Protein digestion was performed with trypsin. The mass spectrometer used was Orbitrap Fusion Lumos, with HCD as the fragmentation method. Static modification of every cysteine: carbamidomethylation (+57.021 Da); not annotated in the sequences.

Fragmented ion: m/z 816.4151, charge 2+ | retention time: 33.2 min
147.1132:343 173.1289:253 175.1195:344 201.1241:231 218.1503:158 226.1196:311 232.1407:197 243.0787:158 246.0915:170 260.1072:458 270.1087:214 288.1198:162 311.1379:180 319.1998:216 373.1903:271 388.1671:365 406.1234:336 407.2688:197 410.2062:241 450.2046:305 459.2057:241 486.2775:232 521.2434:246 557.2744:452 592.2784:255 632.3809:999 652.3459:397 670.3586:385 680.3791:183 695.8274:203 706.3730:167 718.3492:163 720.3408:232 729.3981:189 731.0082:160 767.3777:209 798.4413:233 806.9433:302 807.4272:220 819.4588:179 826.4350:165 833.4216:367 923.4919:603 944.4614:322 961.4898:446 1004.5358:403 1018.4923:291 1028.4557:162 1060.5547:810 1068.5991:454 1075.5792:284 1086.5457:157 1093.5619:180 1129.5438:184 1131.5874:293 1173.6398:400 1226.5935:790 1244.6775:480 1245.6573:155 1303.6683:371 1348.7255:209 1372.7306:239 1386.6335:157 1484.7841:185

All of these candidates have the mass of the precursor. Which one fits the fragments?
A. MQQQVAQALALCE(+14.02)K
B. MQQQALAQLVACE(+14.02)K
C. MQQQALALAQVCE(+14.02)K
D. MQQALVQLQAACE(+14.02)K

D = MQQALVQLQAACE(+14.02)K. b and y ions matched in the spectrum: 6 for A, 7 for B, 6 for C and 14 for D.

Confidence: high
What each peak is:
* 147.1132 = y1
* 243.0787 = b2-NH3
* 260.1072 = b2
* 388.1671 = b3
* 450.2046 = y3
* 459.2057 = b4
* 521.2434 = y4
* 592.2784 = y5
* 720.3408 = y6
* 833.4216 = y7
* 944.4614 = y8-NH3
* 961.4898 = y8
* 1060.5547 = y9
* 1173.6398 = y10
* 1244.6775 = y11
* 1372.7306 = y12